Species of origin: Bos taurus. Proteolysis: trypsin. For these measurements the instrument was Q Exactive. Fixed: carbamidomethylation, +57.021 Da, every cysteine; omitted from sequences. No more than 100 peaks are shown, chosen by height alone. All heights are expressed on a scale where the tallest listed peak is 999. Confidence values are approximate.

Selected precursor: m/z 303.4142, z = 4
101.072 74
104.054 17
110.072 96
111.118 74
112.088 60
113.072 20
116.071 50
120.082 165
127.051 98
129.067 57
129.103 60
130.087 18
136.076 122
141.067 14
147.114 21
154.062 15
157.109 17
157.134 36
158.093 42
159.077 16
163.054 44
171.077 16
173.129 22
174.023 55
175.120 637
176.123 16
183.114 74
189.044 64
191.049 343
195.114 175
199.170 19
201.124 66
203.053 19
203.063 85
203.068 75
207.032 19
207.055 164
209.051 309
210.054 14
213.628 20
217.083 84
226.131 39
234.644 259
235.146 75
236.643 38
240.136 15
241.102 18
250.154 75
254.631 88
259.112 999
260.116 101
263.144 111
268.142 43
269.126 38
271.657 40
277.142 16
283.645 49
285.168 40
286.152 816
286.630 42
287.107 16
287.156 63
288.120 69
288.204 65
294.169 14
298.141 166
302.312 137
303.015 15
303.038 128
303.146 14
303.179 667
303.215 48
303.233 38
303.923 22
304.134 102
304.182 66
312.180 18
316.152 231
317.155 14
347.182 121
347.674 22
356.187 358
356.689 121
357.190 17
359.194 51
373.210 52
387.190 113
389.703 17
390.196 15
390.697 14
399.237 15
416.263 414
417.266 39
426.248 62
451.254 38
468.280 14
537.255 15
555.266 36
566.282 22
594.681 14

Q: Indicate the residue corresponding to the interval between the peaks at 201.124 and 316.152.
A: The interval measures 115.028 and matches aspartate (D), residue mass 115.027.

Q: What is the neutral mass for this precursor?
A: 1209.628 Da, calculated as (m/z − 1.00728) × 4.

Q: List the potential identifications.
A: {"VTDAIGADHRR": "secure"}

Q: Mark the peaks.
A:
m/z 110.072: imm(H)
m/z 112.088: imm(R-NH3)
m/z 157.109: y1-H2O+
m/z 158.093: y1-NH3+
m/z 173.129: a2+
m/z 175.120: y1+
m/z 176.123: y1+ iso1
m/z 183.114: b2-H2O+
m/z 201.124: b2+
m/z 226.131: y3-NH3++
m/z 234.644: y3++
m/z 235.146: y3++ iso1
m/z 283.645: y4-NH3++
m/z 288.120: int(TDA)
m/z 298.141: b3-H2O+
m/z 316.152: b3+
m/z 317.155: b3+ iso1
m/z 347.182: y6-H2O++
m/z 347.674: y6-NH3++
m/z 356.187: y6++
m/z 356.689: y6++ iso1
m/z 357.190: y6++ iso2
m/z 359.194: a4+
m/z 387.190: b4+
m/z 451.254: y3-NH3+
m/z 468.280: y3+
m/z 566.282: y4-NH3+